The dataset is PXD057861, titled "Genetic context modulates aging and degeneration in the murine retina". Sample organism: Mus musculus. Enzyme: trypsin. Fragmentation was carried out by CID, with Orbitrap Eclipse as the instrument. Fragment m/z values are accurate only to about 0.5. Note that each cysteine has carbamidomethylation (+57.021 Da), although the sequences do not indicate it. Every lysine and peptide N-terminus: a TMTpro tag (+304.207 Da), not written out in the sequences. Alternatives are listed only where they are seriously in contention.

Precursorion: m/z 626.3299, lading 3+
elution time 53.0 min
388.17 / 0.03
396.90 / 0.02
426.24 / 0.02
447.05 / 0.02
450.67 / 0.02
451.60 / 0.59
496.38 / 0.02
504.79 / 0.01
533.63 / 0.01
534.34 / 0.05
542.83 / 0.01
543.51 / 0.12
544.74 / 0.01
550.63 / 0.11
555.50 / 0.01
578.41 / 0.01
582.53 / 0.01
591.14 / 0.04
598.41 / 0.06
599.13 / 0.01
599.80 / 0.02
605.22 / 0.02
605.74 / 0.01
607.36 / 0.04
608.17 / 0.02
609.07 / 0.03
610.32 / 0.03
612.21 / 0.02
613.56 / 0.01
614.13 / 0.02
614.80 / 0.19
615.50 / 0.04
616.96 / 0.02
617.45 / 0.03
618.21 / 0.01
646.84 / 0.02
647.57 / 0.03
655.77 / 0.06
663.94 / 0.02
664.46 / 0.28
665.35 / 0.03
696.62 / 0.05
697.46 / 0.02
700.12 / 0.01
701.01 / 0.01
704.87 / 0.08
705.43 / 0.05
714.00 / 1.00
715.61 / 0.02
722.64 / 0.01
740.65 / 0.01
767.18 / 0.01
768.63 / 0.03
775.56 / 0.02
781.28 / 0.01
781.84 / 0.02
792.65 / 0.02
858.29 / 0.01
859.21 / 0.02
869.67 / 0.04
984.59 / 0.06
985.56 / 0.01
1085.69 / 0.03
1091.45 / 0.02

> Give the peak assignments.
451.60 [y1] | 543.51 [b7²⁺] | 550.63 [y2] | 591.14 [y8²⁺] | 647.57 [y3-NH3] | 664.46 [y3 or b9²⁺] | 714.00 [b10²⁺] | 768.63 [b4] | 869.67 [b5] | 984.59 [b6] | 985.56 [b6 M+1] | 1085.69 [b7]

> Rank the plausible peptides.
MTCATDTQNVK
Match probability: 99%

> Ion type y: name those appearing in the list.
y1, y2 and y8.

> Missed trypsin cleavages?
It has none.

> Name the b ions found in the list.
b4, b5, b6, b7 and b10.